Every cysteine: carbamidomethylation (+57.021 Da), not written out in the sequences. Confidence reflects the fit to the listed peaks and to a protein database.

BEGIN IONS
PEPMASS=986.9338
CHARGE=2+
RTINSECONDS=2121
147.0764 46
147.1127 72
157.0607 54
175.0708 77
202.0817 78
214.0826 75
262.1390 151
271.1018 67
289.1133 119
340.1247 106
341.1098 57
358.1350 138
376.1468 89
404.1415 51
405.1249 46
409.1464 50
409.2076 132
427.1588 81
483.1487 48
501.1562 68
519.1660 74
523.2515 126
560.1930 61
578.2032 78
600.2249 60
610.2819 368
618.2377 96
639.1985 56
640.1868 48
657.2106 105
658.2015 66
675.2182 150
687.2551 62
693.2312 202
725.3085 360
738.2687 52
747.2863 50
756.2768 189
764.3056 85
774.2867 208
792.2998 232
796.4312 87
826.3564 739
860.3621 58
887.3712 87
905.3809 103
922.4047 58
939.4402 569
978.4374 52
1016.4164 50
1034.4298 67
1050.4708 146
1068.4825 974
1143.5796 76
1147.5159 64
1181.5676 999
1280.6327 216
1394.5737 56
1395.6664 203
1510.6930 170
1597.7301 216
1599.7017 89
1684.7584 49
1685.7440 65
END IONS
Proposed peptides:
1) SSGGSSDDVIELTDSNFDK, probability 0.99
Mods: none
Mass error: -0.7 ppm
Intensity explained: 81%
Backbone bonds with an ion: 16 of 18
Taxon: Nezara viridula
Observed mass: 1971.853 Da
Stretches of unproven order: none
Ion assignments: 1181.5676 y10, 1068.4825 y9, 826.3564 y7, 939.4402 y8, 610.2819 y5, 725.3085 y6, 792.2998 b9, 1280.6327 y11, 1597.7301 y14, 774.2867 b9-H2O, 1395.6664 y12, 693.2312 b8, 1510.6930 y13, 262.1390 y2, 675.2182 b8-H2O, 1050.4708 y9-H2O, 358.1350 b5-H2O, 409.2076 y3, 523.2515 y4, 289.1133 b4, 905.3809 b10, 376.1468 b5, 887.3712 b10-H2O, 764.3056 a9, 202.0817 int SN, 578.2032 b7, 175.0708 b2, 214.0826 b3-H2O, 147.1127 y1, 1034.4298 b11, 271.1018 b4-H2O, 1147.5159 b12, 560.1930 b7-H2O, 922.4047 y8-NH3, 157.0607 b2-H2O, 1016.4164 b11-H2O, 1684.7584 y15, 147.0764 a2, 405.1249 int SSDD

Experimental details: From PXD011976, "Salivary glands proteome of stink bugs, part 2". The sample is from Nezara viridula. Experimental condition: material: salivary glands; sex and stage: mature female; extract: soluble protein extract, trypsin digest. For digestion, trypsin was used. Mass spectrometer used: Q Exactive Plus.